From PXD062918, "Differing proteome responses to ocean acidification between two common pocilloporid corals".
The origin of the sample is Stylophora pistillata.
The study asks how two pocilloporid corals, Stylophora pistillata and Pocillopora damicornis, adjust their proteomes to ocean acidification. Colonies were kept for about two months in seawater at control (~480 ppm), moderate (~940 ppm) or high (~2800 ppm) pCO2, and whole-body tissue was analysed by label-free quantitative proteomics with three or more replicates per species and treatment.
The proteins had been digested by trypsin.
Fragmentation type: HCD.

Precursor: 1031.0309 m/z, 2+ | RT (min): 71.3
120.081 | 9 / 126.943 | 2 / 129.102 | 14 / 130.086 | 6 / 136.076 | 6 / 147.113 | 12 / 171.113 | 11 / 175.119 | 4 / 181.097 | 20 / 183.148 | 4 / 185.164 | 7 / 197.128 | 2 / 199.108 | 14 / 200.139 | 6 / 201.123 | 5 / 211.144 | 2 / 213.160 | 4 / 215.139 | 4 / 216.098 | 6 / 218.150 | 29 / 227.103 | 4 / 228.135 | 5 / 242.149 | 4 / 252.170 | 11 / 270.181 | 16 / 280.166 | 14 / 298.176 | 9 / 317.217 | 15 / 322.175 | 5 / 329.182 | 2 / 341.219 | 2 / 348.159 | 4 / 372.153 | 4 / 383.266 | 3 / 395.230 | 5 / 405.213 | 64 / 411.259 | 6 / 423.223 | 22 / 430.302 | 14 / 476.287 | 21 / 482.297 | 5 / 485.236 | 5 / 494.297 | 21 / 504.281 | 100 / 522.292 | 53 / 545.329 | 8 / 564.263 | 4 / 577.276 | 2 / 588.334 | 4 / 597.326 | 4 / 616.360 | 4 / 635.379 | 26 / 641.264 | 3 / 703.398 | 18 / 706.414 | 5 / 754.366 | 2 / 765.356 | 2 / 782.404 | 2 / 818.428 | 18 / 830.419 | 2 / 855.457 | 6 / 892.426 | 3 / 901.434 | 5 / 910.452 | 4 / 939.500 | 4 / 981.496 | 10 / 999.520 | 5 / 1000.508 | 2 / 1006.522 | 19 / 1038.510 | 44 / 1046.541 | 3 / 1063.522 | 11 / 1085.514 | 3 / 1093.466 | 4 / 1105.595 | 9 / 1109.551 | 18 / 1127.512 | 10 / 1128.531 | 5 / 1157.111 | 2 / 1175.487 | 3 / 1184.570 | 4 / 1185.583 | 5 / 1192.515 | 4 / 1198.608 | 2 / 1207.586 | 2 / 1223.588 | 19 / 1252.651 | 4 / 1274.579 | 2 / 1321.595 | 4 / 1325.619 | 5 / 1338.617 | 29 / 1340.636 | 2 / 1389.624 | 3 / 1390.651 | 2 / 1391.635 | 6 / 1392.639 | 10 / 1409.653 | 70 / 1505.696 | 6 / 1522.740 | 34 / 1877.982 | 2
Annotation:
y1+ 147.113
y2+ 218.150
y3+ 317.217
y4+ 430.302
y5+ 545.329
y6+ 616.360
y7+ 703.398
y8+ 818.428
y9+ 981.496
y10+ 1038.510
y11+ 1109.551
y12+ 1223.588
y13+ 1338.617
y14+ 1409.653
y15+ 1522.740
y18++ 910.452
b2+ 242.149
y1-H2O+ 129.102
y1-NH3+ 130.086
y2-H2O+ 200.139
y2-NH3+ 201.123
y13-NH3+ 1321.595
y14-H2O+ 1391.635
y14-NH3+ 1392.639
b3-NH3+ 322.175
b4-NH3+ 423.223
b5-NH3+ 522.292
b6-NH3+ 635.379
b7-NH3+ 706.414
b10-NH3+ 1006.522
b13-H2O+ 1340.636
VA internal 171.113
PT-H2O internal 181.097
LP-CO internal 183.148
VI-CO internal 185.164
PT internal 199.108
LP internal 211.144
VI internal 213.160
PTV-H2O internal 280.166
PTV internal 298.176
ADNA internal 372.153
LPTV internal 411.259
PTVIA internal 482.297
PTVIAD internal 597.326
Imm-Y 136.076
Best hit: QLPTVIADNAGYDSADLVAK (confidence 0.99)
Modifications: none; Formula: C90H145N23O32; Monoisotopic mass: 2060.0426 Da; Mass error: +2.3 ppm; Share of listed intensity explained: 60%; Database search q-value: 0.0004; Organism: Stylophora pistillata; Observed mass: 2060.047 Da; Residues the ladder does not order: Q1-L2, P3-V5